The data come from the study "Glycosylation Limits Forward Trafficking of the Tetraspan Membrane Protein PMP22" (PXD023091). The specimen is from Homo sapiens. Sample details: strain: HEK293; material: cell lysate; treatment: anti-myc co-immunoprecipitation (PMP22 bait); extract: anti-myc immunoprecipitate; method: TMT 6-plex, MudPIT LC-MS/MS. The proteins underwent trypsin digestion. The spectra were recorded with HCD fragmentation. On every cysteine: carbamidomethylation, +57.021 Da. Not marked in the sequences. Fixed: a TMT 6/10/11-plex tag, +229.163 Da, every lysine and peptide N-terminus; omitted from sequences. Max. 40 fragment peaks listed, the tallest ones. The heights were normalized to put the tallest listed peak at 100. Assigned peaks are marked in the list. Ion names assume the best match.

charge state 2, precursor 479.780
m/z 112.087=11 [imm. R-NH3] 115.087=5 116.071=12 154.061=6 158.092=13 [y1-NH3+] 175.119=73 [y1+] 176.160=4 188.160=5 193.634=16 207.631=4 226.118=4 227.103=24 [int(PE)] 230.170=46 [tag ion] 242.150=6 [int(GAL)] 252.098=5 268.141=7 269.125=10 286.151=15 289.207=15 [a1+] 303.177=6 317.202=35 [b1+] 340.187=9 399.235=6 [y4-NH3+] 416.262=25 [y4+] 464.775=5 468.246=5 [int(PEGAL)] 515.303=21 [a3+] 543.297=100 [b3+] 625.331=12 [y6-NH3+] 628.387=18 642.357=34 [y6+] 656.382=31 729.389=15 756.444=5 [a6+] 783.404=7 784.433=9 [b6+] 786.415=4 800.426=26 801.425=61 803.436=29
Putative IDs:
- SPEGALR: low, 50%
- other: low, 50%
Measured neutral mass: 957.545 Da